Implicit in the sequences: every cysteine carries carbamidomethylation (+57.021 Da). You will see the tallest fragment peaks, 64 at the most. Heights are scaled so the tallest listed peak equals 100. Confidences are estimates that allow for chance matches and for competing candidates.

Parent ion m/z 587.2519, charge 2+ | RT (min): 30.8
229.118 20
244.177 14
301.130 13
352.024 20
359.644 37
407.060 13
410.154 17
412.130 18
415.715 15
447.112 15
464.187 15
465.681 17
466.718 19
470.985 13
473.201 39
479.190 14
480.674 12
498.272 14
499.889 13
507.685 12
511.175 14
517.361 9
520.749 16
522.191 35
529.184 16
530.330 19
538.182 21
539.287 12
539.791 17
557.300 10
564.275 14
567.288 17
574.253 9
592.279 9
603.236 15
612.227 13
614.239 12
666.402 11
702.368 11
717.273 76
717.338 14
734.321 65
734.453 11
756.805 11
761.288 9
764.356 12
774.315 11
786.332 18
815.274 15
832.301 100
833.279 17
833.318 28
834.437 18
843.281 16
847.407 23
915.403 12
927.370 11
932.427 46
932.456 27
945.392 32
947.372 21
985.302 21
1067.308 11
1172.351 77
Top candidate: DLIDNS[Phospho]FNR
Confidence: 99%
Elemental formula: C46H73N14O20P
Calculated mass: 1172.4863 Da
Matched intensity: 31%
Protein: pre-rRNA 2'-O-ribose RNA methyltransferase FTSJ3 (FTSJ3, Q8IY81)
Observed mass: 1172.489 Da
Order taken from the database: D1-L2, S6-R9
Annotation:
229.118 20 b2+
244.177 14 n/a
301.130 13 n/a
352.024 20 n/a
359.644 37 n/a
407.060 13 n/a
410.154 17 n/a
412.130 18 n/a
415.715 15 n/a
447.112 15 n/a
464.187 15 y7-H2O++
465.681 17 n/a
466.718 19 n/a
470.985 13 n/a
473.201 39 y7++
479.190 14 n/a
480.674 12 n/a
498.272 14 n/a
499.889 13 n/a
507.685 12 n/a
511.175 14 n/a
517.361 9 n/a
520.749 16 n/a
522.191 35 n/a
529.184 16 n/a
530.330 19 n/a
538.182 21 n/a
539.287 12 n/a
539.791 17 n/a
557.300 10 n/a
564.275 14 n/a
567.288 17 n/a
574.253 9 n/a
592.279 9 n/a
603.236 15 y4+
612.227 13 n/a
614.239 12 n/a
666.402 11 n/a
702.368 11 n/a
717.273 76 y5+
717.338 14 n/a
734.321 65 y6-H3PO4+
734.453 11 n/a
756.805 11 n/a
761.288 9 n/a
764.356 12 n/a
774.315 11 n/a
786.332 18 n/a
815.274 15 y6-NH3+
832.301 100 y6+
833.279 17 n/a
833.318 28 n/a
834.437 18 n/a
843.281 16 n/a
847.407 23 y7-H3PO4+
915.403 12 n/a
927.370 11 y7-H2O+
932.427 46 n/a
932.456 27 n/a
945.392 32 y7+
947.372 21 n/a
985.302 21 n/a
1067.308 11 n/a
1172.351 77 n/a

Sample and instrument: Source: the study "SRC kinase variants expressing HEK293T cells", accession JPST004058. The sample analysed here came from Homo sapiens. Sample details: strain: HEK293T; material: cell lysate; extract: TiO2 phosphopeptide enrichment. For digestion, trypsin was used.